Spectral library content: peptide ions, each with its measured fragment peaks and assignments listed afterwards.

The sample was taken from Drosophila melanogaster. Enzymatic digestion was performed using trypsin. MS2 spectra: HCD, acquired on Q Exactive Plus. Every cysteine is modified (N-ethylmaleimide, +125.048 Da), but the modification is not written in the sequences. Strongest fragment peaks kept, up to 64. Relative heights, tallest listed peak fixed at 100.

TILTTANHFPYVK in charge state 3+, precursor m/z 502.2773
110.072 6 imm H
120.081 15 imm F
129.103 23 y(1)-H2O
130.087 11 y(1)-NH3
136.076 22 imm Y
142.123 6
143.118 5
147.113 20 y(1)
169.134 5
175.119 10
183.113 3
183.150 20
185.128 3
185.165 5
187.144 100 a(2)
197.129 6 b(2)-H2O
199.181 17 IL-CO internal
200.140 5
201.124 4
207.113 15
211.144 6
215.139 27 b(2)
218.150 2
227.176 9 IL internal
228.134 3
235.108 5
246.156 13
246.182 6 y(2)
277.155 3
293.113 10
298.176 3
305.182 5
364.677 3
406.197 4
413.204 6
445.204 10
452.225 4
488.255 3 y(8)++
494.941 3
504.287 4
506.298 13 y(4)
529.776 3 y(9)-H2O++
530.274 4
538.780 11 y(9)++
548.280 6
589.305 17 y(10)++
627.836 2
635.337 6
636.841 4 y(11)-H2O++
645.846 28 y(11)++
647.801 5
653.367 7 y(5)
662.326 6
774.399 3
775.409 17
785.396 5
790.425 5 y(6)
825.400 6
889.400 11
904.468 4 y(7)
975.505 3 y(8)
1045.512 4
1076.549 6 y(9)
1144.581 2
Estimated probability: 99%

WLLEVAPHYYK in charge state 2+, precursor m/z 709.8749
101.071 18
110.072 42 imm H
120.081 19
129.102 25 y(1)-H2O
131.118 16
136.076 37 imm Y
143.118 9
147.113 15 y(1)
159.092 16 imm W
175.119 40
187.144 11
197.128 10
199.181 10
200.139 8
225.123 10
226.155 8
242.150 34
246.156 23
254.150 26
255.149 12
258.109 16
272.176 32 a(2)
285.054 23
300.171 20 b(2)
313.049 55
330.112 29
347.204 34
358.107 93
387.150 10
398.138 16
426.133 27
443.196 14
448.252 63
456.233 10
465.238 18
471.191 41
488.217 13
536.182 8
554.192 11
561.336 42
599.248 12
672.369 8
690.378 51
701.367 9 parent-NH3++
707.350 12 y(5)
713.854 8
728.291 15
763.390 11
770.898 10
778.388 9 y(6)
801.411 22
819.421 100
877.463 9 y(7)
912.442 8
929.469 18
930.454 23
947.479 67
1006.504 9 y(8)
1060.565 22
1066.539 8
1083.547 10
1119.584 22 y(9)
1165.609 11
1372.608 14
Estimated probability: 99%

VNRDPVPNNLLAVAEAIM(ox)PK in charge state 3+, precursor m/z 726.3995
159.092 13
169.134 32 PV-CO internal
171.113 25 AV internal
173.129 11
175.119 24
183.149 12
185.129 12 LA internal
185.165 12
197.129 43 PV internal
200.139 21 NL-CO internal
201.069 88
201.124 13
212.103 35 PN internal
215.139 12
227.175 12 LL internal
228.134 14 NL internal
229.118 11
244.166 38 y(2)
283.144 13
288.203 15
310.213 16
326.146 35 PNN internal
391.201 24 y(3)
425.186 26
439.231 28 PNNL internal
495.244 12 b(9)-NH3++
503.757 37 b(9)++
504.252 13
504.292 13
546.303 22
560.299 58 b(10)++
575.322 16 y(5)
593.320 16
595.826 12
602.842 12
616.841 25 b(11)++
652.361 15 b(12)++
653.374 13 a(6)
681.368 100 b(6)
702.383 21
704.368 35 y(6)
711.403 18 y(7)-CH4SO
719.368 13
729.687 20
734.877 28
775.401 61 y(7)
779.406 14
791.418 43
810.473 14 y(8)-CH4SO
841.453 12
848.409 15
850.444 20
874.471 48 y(8)
881.512 27 y(9)-CH4SO
889.480 38
889.980 52
945.508 84 y(9)
1003.504 12
1006.508 29 b(9)
1058.591 41 y(10)
1077.564 14
1119.596 19 b(10)
1190.645 12
1469.744 11
Estimated probability: 99%

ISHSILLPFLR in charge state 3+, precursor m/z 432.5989
97.170 8
98.985 2
110.072 8 imm H
120.077 2
120.081 47 imm F
169.134 30
175.119 16 y(1)
197.129 21
199.181 3
206.127 3
210.950 2
217.134 7 PF-CO internal
224.337 3
225.098 5 SH internal
233.165 34
245.128 5 PF internal
255.654 2
261.160 9
266.666 54 y(4)++
271.177 4 y(2)-NH3
275.176 2
288.203 8 y(2)
289.687 2
305.195 3
312.129 2 SHS internal
312.178 6
312.198 7
328.187 2
338.181 5 b(3)
345.210 8
345.545 8
368.739 4
397.220 2 a(4)
407.204 7 b(4)-H2O
411.247 13
419.250 5
425.214 10 b(4)
425.240 7
435.271 22 y(3)
451.266 2 HSIL internal
468.786 3
492.292 2
493.281 3
496.312 2
510.316 7
515.297 6 y(4)-NH3
517.311 13
520.287 18 b(5)-H2O
524.310 3
532.325 100 y(4)
538.298 25 b(5)
588.353 2
605.376 2
609.383 8
623.387 7 a(6)
633.372 13 b(6)-H2O
645.409 4 y(5)
651.382 28 b(6)
652.307 6
724.411 11
764.467 3 b(7)
765.387 3
837.494 21
936.560 3
Estimated probability: 99%

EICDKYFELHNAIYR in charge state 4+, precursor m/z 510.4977
158.027 8
173.056 6
173.129 8
175.119 22 y(1)
185.165 6
197.129 99
201.069 40
215.139 31 a(2)
225.124 9 b(2)-H2O
226.118 11
231.113 6
243.134 7 b(2)
244.129 14 DK internal
251.150 7 LH internal
272.124 12
277.119 12 FE internal
283.145 9
298.085 7
332.159 7
338.182 21 y(2)
344.091 8 CD internal
387.206 48 y(6)++
401.215 6
429.234 6
443.749 29 y(7)++
451.267 20 y(3)
472.187 8 CDK internal
485.259 15 y(11)+++
489.250 6
489.582 8
499.264 24 y(8)-H2O++
502.770 7
503.336 7
508.272 15 y(8)++
517.927 8
522.304 32 y(4)
523.602 6 y(12)+++
567.258 6
581.256 12
581.803 35 y(9)++
592.321 23
593.618 7
593.944 15
599.620 100 y(13)+++
619.322 7 y(5)-NH3
631.378 9
632.381 17
633.383 21
635.250 7 CDKY internal
636.346 72 y(5)
638.275 9
658.382 9
663.335 30 y(10)++
673.799 6
691.388 6
745.464 25
746.468 40
773.405 28 y(6)
841.356 7
859.366 10 b(6)-H2O
886.489 8 y(7)
911.360 6
1015.530 7 y(8)
1024.444 7 b(7)
Estimated probability: 99%